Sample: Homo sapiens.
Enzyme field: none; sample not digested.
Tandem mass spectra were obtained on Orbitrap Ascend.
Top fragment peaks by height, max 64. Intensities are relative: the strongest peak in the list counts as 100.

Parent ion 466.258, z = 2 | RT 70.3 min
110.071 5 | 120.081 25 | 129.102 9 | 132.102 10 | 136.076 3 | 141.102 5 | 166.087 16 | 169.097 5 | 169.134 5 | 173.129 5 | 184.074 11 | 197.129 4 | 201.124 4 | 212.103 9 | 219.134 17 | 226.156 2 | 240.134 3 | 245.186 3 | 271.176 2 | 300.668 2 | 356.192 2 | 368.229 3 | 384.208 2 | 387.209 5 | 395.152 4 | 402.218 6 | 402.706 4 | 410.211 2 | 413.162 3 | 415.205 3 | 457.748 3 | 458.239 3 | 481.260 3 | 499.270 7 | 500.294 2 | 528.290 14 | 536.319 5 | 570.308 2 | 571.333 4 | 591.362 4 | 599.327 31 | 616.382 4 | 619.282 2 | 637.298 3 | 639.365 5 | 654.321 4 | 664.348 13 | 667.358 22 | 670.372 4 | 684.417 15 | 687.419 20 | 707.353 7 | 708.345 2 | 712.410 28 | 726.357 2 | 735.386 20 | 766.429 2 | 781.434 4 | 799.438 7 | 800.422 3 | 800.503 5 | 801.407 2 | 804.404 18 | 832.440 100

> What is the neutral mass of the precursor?
Multiplying (m/z − 1.00728) by 2 gives a neutral mass of 930.501 Da.

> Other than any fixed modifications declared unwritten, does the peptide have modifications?
The answer is no.

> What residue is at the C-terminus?
Phenylalanine [F].

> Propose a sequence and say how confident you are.
VPAAKMPAF (0.98)

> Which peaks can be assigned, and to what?
* 832.440 = y8
* 120.081 = imm(F)
* 735.386 = y7
* 166.087 = y1
* 664.348 = y6
* 499.270 = PAAKM internal
* 402.218 = AAKM internal
* 169.134 = a2
* 197.129 = b2
* 457.748 = parent-17^2
* 240.134 = PAA internal
* 368.229 = PAAK internal
* 766.429 = b8
* 271.176 = AAK internal

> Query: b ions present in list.
b2 and b8.

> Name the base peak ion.
The signal at m/z 832.440 is annotated y8: the last 8 residues (PAAKMPAF), charge 1+.

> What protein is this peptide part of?
OTU domain-containing protein 1 (OTUD1, Q5VV17), residues 67 to 75.